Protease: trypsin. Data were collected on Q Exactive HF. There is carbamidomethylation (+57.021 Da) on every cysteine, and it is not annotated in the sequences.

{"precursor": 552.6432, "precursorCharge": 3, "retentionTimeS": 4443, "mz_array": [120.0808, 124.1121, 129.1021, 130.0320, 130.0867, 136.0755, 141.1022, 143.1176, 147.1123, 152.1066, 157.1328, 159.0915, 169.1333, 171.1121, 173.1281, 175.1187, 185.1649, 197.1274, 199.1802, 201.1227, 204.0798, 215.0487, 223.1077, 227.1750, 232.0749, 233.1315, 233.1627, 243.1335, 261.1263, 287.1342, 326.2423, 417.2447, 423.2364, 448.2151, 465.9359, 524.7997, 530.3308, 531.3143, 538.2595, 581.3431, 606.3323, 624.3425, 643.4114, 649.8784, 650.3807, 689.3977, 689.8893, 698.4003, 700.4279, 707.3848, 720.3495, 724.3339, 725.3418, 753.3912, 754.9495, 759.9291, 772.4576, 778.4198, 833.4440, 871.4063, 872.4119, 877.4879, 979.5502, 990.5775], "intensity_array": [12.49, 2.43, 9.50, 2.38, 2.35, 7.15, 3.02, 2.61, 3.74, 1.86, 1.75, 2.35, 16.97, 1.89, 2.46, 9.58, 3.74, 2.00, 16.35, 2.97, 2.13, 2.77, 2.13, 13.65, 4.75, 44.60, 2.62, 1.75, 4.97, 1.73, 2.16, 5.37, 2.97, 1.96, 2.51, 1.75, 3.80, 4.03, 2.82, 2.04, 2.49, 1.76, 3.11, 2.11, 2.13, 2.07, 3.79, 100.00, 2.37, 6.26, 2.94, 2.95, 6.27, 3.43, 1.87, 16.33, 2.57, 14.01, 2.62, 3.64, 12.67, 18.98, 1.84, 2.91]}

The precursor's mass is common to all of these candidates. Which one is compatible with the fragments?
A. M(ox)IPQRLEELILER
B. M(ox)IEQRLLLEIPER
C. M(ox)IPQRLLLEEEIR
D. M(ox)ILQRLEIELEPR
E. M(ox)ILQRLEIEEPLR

Chosen: A (M(ox)IPQRLEELILER). The b and y ions that match come to 9 for A, 4 for B, 6 for C, 4 for D and 4 for E.

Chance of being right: 99%
Peak annotations:
  175.1187 y1
  417.2447 y3
  530.3308 y4
  643.4114 y5
  772.4576 y6
  649.8784 y10²⁺
  698.4003 y11²⁺
  465.9359 y11³⁺
  754.9495 y12²⁺
  261.1263 b2
  287.1342 y2-NH3
  689.3977 y11-H2O²⁺
  689.8893 y11-NH3²⁺
  197.1274 b2-CH4SO
  233.1315 a2
  243.1335 internal-LE
  624.3425 internal-PQRLE
  753.3912 internal-PQRLEE
  650.3807 y10²⁺ iso1
Likely also present: ILVATNLFGR/2 at m/z 552.33, with b2 227.1750, b3 326.2423, y5 606.3323, y6 707.3848, y7 778.4198, y8 877.4879, y9 990.5775